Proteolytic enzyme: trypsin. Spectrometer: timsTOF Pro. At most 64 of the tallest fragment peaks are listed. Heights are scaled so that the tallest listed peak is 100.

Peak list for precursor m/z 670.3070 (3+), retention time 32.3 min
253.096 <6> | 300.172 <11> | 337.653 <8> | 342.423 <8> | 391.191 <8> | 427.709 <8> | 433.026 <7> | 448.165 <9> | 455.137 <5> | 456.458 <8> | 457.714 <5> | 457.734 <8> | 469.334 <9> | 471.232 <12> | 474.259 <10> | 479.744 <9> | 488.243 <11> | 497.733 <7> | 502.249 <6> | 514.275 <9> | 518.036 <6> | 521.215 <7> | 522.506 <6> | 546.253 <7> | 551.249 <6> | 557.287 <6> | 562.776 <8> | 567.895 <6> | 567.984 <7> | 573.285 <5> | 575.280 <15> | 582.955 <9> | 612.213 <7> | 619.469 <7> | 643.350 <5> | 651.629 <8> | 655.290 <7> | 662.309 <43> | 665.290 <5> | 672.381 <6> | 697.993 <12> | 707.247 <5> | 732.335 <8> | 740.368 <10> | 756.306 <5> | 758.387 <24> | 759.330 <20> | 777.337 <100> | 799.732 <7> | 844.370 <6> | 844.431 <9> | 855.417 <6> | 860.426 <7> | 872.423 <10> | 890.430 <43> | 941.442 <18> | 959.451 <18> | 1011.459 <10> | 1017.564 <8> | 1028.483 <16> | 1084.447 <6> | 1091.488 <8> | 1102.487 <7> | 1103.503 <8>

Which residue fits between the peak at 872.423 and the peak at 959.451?
Gap: 87.028 | Match: serine (S) | Residue mass: 87.032

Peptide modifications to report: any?
Yes. What should be reported: carbamidomethylation on C10.

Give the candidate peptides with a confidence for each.
SLYHAVSNSC[Carbamidomethyl]IDSSPSER
Chance of being right: 99%

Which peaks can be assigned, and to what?
* 391.19 = y3+
* 427.71 = b8-H2O++
* 471.23 = b9-H2O++
* 488.24 = y4+
* 551.25 = b10-H2O++
* 575.28 = y5+
* 662.31 = y6+
* 665.29 = b12-H2O++
* 740.37 = b7-H2O+
* 758.39 = b7+
* 759.33 = y7-H2O+
* 777.34 = y7+
* 844.37 = b16-H2O++
* 844.43 = a8+
* 872.42 = b8+
* 890.43 = y8+
* 941.44 = b9-H2O+
* 959.45 = b9+